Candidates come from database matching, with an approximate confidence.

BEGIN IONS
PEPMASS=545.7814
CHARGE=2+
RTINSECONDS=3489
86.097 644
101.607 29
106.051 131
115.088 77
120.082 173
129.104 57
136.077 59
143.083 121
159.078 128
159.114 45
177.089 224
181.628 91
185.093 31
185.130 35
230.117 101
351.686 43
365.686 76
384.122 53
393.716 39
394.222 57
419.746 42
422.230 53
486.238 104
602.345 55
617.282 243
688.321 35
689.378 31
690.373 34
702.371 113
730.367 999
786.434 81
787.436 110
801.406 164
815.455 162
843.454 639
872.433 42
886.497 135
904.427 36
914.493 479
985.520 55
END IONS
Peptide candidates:
  VRDDMLLAAS | 99%
Monoisotopic mass: 1089.5488 Da
Precursor error: -0.5 ppm
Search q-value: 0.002
Precursor neutral mass: 1089.548 Da
Residues whose order the peaks leave open: V1-D4
Labelled peaks: 86.097: immonium L/I | 106.051: y1 | 115.088: internal AA-CO | 143.083: internal AA | 159.078: y2-H2O | 177.089: y2 | 185.130: internal LA | 230.117: y3-H2O | 365.686: b6^2+ | 422.230: b7^2+ | 486.238: b4 | 617.282: b5 | 702.371: a6 | 730.367: b6 | 815.455: a7 | 843.454: b7 | 886.497: a8 | 914.493: b8 | 985.520: b9

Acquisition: Biological source: Arabidopsis thaliana. The sample: genotype: DCS1 overexpression (YFP tag); treatment: immunoprecipitation bait DCS1 (YFP tag). Digested with trypsin. Recorded with HCD fragmentation (instrument: Orbitrap Fusion).